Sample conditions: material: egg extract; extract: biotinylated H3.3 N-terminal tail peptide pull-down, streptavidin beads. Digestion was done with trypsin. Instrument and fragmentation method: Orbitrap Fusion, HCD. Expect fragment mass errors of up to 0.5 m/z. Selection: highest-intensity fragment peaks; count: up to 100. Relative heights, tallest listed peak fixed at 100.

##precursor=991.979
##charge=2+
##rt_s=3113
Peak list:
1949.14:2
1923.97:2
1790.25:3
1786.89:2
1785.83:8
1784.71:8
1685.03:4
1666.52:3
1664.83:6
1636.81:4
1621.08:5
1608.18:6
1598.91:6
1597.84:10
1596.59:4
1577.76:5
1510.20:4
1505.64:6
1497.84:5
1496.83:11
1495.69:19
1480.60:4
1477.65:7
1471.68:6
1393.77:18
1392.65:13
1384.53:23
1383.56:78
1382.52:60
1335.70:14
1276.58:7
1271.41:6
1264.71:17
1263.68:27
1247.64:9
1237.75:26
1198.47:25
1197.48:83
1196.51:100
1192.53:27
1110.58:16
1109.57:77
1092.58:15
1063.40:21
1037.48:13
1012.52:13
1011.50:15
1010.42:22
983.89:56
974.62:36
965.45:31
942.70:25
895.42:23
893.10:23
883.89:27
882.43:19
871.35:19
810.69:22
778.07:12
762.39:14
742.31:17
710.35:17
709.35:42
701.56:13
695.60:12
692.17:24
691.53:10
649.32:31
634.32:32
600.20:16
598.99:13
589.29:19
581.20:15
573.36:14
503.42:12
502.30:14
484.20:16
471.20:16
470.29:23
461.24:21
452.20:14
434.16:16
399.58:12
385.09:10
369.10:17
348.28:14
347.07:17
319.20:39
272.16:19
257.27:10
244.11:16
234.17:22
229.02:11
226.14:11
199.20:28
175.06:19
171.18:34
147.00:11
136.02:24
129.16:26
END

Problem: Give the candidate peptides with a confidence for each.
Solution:
1) VVSTTLWGEDADKFDGSR	99%

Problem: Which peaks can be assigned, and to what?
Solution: a2 171.18; y1 175.06; b2 199.20; y2-H2O 244.11; y3 319.20; y4 434.16; b5-H2O 470.29; a6 573.36; y5 581.20; y11^2+ 598.99; y6 709.35; y6 M+1 710.35; y16^2+ 893.10; y8 895.42; y17^2+ 942.70; precursor-NH3^2+ 983.89; y9 1010.42; y9 M+1 1011.50; y11 1196.51; y11 M+1 1197.48; y12 1382.52; y13-H2O 1477.65; y13 1495.69; y13 M+1 1496.83; y14 1596.59; a15 1636.81; b15 1664.83; y16 1784.71; y16 M+1 1785.83

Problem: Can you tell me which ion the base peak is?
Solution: The peak at m/z 1196.51 belongs to y11, i.e. the last 11 residues (GEDADKFDGSR), charge 1+.

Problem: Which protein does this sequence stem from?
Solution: Replication protein A 70 kDa DNA-binding subunit (rpa1, Q01588), residues 346 to 363 (shared; other genes: 2).